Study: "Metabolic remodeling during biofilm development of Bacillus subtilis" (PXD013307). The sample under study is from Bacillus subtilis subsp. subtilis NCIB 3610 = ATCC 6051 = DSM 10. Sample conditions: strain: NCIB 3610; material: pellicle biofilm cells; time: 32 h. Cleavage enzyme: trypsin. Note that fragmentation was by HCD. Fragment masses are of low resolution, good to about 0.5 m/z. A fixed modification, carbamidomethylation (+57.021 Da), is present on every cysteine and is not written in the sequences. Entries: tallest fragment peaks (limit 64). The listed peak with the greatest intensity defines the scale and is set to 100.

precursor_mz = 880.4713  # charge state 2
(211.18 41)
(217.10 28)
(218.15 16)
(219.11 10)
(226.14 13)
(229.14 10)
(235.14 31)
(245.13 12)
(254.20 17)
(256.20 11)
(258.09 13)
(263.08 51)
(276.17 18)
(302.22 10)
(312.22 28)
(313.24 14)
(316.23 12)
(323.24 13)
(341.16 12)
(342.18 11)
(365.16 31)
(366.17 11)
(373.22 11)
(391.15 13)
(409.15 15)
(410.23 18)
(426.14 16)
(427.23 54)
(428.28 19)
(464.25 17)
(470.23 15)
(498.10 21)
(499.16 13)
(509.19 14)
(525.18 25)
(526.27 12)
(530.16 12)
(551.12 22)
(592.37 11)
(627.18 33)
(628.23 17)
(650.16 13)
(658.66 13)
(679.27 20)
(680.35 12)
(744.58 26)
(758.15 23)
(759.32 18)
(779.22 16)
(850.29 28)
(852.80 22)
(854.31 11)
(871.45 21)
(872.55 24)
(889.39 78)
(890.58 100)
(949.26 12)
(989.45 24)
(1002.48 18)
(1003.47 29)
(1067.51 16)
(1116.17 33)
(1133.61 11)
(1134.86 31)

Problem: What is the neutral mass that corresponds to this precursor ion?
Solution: Result 1758.928 Da; calc: (m/z − 1.00728) × 2.

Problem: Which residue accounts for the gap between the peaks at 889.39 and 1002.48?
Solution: Measured gap 113.09 versus residue mass 113.08: a match to leucine or isoleucine (L/I).

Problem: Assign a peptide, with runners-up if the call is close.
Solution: PLTDAEMLPLSQVFAK 99%

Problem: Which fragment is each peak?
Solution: b2 211.18 | b3 312.22 | y3 365.16 | y3 isotope 366.17 | b4-H2O 409.15 | b4 427.23 | b4 isotope 428.28 | y4 464.25 | a5 470.23 | b5 498.10 | y5 592.37 | b6 627.18 | b6 isotope 628.23 | y6 679.27 | b7 758.15 | y8 889.39 | y9 1002.48 | y10 1133.61

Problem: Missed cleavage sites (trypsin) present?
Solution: No, none.

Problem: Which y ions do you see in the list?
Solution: y3, y4, y5, y6, y8, y9 and y10.